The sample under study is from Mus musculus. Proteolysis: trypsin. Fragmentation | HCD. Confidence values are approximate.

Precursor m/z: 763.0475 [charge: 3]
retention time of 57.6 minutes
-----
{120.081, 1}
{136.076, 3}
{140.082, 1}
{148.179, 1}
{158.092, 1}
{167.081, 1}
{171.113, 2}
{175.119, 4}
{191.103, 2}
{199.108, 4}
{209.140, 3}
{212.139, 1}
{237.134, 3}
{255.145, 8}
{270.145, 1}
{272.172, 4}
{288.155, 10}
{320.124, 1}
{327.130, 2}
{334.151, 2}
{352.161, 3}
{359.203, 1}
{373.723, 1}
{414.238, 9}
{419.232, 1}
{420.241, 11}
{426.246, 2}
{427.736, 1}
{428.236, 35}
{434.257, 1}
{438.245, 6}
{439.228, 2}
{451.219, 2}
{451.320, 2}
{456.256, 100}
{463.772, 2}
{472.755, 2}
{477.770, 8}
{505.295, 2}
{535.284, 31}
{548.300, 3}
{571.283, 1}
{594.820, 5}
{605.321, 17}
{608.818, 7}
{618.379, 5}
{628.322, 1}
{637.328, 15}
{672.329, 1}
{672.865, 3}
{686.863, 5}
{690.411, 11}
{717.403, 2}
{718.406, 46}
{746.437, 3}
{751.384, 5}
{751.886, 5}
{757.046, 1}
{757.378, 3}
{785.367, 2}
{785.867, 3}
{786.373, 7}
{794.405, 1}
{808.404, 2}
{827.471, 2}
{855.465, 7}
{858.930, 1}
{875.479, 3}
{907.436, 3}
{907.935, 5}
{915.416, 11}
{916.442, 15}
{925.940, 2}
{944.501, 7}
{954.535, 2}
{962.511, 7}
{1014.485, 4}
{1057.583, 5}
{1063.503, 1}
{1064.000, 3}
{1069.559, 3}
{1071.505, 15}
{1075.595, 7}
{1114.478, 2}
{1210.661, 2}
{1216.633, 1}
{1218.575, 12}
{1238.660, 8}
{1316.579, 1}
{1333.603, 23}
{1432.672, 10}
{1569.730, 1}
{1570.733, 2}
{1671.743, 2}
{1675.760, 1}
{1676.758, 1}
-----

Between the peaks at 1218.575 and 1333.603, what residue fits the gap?
With a residue mass of 115.027, aspartate (D) matches the gap of 115.028.

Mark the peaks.
y1: 175.119
y2: 272.172
y3: 359.203
y4: 456.256
y5: 571.283
y6: 672.329
y7: 786.373
y8: 915.416
y9: 1014.485
y10: 1071.505
y11: 1218.575
y12: 1333.603
y13: 1432.672
y14: 1569.730
y14++: 785.367
b1: 420.241
b2: 548.300
b3: 605.321
b4: 718.406
b5: 855.465
b5++: 428.236
b6: 954.535
b6++: 477.770
b7: 1069.559
b7++: 535.284
b8: 1216.633
b8++: 608.818
b9++: 637.328
b10++: 686.863
b11++: 751.384
b12++: 808.404
b13++: 858.930
b14++: 916.442
y1-NH3: 158.092
y2-NH3: 255.145
y4-H2O: 438.245
y4-NH3: 439.228
y12-NH3: 1316.579
y17-NH3++: 925.940
b5-H2O++: 419.232
b9-H2O++: 628.322
b14-H2O++: 907.436
b14-NH3++: 907.935
a4: 690.411
a5: 827.471
parent-H2O+++: 757.046
parent-NH3+++: 757.378
int GL: 171.113
int HV-CO: 209.140
int HV: 237.134
int DFG: 320.124
int HVD: 352.161
Imm-F: 120.081
b11++ isotope: 751.886
y14++ isotope: 785.867
y14 isotope: 1570.733

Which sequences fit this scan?
(+304.21)-DQGLHVDFGVENTDPSPR (very high, 99%)